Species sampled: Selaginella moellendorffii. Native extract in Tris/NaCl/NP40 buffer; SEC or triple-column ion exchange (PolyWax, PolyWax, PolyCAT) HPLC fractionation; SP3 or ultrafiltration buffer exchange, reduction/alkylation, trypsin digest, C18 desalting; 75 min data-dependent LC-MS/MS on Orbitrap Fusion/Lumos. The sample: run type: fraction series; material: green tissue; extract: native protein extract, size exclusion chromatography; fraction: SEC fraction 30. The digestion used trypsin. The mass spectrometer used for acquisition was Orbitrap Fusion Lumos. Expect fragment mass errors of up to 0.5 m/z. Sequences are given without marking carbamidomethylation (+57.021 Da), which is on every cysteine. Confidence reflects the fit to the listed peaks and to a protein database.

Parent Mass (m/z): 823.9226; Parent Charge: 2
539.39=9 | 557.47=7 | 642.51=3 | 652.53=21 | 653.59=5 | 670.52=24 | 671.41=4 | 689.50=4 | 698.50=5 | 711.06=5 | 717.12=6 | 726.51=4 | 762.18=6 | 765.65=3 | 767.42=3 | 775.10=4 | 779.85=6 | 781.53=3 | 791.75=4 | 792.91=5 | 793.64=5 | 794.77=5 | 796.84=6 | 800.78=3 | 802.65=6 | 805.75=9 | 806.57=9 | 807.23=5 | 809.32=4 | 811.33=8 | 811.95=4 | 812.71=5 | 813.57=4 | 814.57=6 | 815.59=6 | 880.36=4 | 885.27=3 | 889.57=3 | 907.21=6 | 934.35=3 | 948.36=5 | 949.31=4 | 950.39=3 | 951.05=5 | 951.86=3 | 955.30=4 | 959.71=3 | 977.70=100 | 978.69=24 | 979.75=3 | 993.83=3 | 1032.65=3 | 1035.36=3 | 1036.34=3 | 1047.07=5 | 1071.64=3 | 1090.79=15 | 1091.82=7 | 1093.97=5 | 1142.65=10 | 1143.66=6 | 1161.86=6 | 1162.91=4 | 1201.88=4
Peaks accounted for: [(793.64, "y7"), (977.70, "y9"), (1090.79, "y10"), (1161.86, "y11"), (557.47, "b6"), (670.52, "b7"), (959.71, "y9-H2O"), (539.39, "b6-H2O"), (652.53, "b7-H2O"), (642.51, "a7"), (653.59, "b7-H2O 13C"), (671.41, "b7 13C"), (978.69, "y9 13C"), (1091.82, "y10 13C"), (1162.91, "y11 13C")]
Proposed peptide: TLAEAALPSPFDSATR, good, 90%
Chemical formula: C72H115N19O25
Theoretical neutral mass: 1645.8312 Da
Precursor error: -0.3 ppm
Bond coverage: 4 of 15
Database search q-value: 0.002